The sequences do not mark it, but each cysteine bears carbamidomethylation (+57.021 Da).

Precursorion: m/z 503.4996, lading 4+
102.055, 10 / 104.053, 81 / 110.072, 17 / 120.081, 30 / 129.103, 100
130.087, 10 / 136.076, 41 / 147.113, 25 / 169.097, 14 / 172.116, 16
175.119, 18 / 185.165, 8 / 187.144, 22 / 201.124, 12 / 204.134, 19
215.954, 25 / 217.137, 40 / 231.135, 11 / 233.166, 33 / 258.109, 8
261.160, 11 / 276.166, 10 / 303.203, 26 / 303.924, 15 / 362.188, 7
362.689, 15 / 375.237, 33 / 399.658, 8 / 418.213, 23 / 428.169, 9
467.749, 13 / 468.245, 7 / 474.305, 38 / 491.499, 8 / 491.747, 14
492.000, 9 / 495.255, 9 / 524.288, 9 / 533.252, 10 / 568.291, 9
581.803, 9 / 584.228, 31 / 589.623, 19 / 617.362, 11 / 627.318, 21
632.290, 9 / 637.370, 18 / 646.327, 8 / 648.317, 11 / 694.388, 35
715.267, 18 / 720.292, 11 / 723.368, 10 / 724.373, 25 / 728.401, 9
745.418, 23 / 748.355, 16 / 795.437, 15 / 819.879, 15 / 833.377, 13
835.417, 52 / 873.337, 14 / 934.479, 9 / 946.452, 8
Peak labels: 147.113: y1, 204.134: y2, 303.203: y3, 533.252: y5, 835.417: y8, 418.213: y8++, 934.479: y9, 467.749: y9++, 524.288: y10++, 581.803: y11++, 646.327: y12++, 819.879: y15++, 589.623: y16+++, 627.318: y17+++, 129.103: y1-H2O, 130.087: y1-NH3, 217.137: a2, 102.055: immonium E, 104.053: immonium M
Proposed peptide: MLKAEM[+15.9949]EDLVSSKDDVGK (high)
Modifications: oxidation on M6; Chemical formula: C83H143N21O32S2; Calculated mass: 2009.9649 Da; Precursor mass error: +2.2 ppm; Backbone bonds with an ion: 12 of 17; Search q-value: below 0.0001; Source protein: Myosin-11 (Myh11, O08638); Measured neutral mass: 2009.969 Da
Probable co-eluting peptide: HTDTEMTGYVVTR (3+, m/z 503.91): 175.119: y1, 276.166: y2, 375.237: y3, 474.305: y4, 584.228: b5, 637.370: y5, 694.388: y6, 795.437: y7, 873.337: b8

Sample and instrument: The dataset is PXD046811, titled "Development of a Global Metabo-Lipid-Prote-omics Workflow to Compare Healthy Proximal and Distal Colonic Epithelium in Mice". Sample species: Mus musculus. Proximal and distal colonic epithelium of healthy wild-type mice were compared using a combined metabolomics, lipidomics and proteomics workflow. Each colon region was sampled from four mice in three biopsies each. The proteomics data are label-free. Conditions of this sample: genotype: wild type; health: healthy. The proteins underwent trypsin digestion. MS/MS on Q Exactive HF-X, fragmentation by HCD.